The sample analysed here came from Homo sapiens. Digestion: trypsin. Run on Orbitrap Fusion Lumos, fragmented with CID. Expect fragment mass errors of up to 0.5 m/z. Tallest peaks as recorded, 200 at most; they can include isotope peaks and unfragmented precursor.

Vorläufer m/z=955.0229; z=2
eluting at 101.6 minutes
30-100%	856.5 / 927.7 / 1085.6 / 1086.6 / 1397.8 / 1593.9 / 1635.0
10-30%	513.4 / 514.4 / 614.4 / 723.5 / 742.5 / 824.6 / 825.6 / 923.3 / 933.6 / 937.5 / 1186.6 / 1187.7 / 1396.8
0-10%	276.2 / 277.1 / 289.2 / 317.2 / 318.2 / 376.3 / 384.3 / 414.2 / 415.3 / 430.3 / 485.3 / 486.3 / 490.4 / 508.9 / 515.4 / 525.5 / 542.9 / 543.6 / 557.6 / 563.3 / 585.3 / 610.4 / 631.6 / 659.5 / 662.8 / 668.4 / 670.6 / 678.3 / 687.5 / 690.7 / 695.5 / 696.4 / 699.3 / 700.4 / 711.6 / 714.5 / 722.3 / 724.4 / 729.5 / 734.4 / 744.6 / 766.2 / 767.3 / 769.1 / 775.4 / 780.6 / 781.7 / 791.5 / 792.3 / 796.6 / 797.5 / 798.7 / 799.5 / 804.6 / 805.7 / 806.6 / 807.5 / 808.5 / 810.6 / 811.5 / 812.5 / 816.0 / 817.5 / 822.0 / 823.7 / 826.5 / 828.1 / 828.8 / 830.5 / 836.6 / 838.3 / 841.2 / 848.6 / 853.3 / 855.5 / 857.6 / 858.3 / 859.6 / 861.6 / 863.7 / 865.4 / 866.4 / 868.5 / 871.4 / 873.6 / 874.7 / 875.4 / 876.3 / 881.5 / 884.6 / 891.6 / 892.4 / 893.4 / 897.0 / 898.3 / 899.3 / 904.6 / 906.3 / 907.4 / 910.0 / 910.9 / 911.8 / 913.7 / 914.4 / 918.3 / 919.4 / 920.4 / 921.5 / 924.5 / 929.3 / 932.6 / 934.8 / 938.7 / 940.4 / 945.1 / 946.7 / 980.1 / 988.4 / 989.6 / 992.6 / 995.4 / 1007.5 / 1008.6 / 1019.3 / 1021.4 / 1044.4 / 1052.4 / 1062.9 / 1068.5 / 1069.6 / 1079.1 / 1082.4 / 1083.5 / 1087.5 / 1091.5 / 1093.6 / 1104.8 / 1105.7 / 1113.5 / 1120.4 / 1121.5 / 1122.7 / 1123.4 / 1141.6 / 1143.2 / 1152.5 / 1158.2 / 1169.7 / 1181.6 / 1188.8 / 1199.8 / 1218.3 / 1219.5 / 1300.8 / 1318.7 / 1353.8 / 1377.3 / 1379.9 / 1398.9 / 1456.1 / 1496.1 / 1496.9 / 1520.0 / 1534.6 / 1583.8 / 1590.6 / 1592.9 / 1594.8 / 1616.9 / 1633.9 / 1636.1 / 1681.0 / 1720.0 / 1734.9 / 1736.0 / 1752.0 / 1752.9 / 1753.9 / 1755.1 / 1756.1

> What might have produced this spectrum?
(tmt)-SPVPLTPPGC(cam)VALDTR
Confidence: 99%

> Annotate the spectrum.
276.2 y2, 891.6 y8, 1085.6 y10, 543.6 y10^2+, 1186.6 y11, 1396.8 y13, 1592.9 y15, 317.2 b1, 513.4 b3, 723.5 b5, 824.6 b6, 1633.9 b14, 1734.9 b15, 817.5 y7-NH3, 1068.5 y10-NH3, 806.6 b6-H2O, 289.2 a1, 485.3 a3, 695.5 a5, 514.4 b3 iso1, 724.4 b5 iso1, 825.6 b6 iso1, 892.4 y8 iso1, 1736.0 b15 iso1